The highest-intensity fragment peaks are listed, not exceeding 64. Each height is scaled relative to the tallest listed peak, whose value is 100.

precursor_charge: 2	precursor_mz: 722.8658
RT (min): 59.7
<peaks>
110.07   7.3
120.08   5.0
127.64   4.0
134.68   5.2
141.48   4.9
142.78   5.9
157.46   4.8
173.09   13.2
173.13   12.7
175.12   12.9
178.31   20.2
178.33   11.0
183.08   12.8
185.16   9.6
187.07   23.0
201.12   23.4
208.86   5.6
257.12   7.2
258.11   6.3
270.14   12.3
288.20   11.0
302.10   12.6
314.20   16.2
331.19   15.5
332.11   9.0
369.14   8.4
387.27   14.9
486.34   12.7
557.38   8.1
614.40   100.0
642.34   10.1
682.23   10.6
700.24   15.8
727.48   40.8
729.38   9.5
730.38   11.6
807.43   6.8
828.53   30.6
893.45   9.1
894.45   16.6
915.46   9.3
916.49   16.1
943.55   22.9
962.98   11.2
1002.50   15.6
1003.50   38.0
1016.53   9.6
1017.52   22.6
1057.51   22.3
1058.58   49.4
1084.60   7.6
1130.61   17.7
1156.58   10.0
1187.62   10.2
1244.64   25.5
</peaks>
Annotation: y1 (175.12), y2 (288.20), y3 (387.27), y4 (486.34), y5 (557.38), y6 (614.40), y7 (727.48), y8 (828.53), y9 (943.55), y10 (1058.58), y11 (1187.62), y12 (1244.64), b3 (258.11), b2-H2O (183.08), b4-H2O (369.14), b7-H2O (700.24), a2 (173.09), internal GE (187.07), internal GED (302.10), internal DDT (332.11)
Leading candidate: EAGEDDTIGAVVLR
Conf.: 99%
Modifications: none; Intensity explained: 51%; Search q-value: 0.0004; Observed mass: 1443.717 Da

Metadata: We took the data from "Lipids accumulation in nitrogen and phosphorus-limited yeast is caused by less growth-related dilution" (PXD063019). Species listed for the study: Yarrowia lipolytica and Rhodotorula toruloides. Proteins were digested with trypsin. Fragmentation | HCD.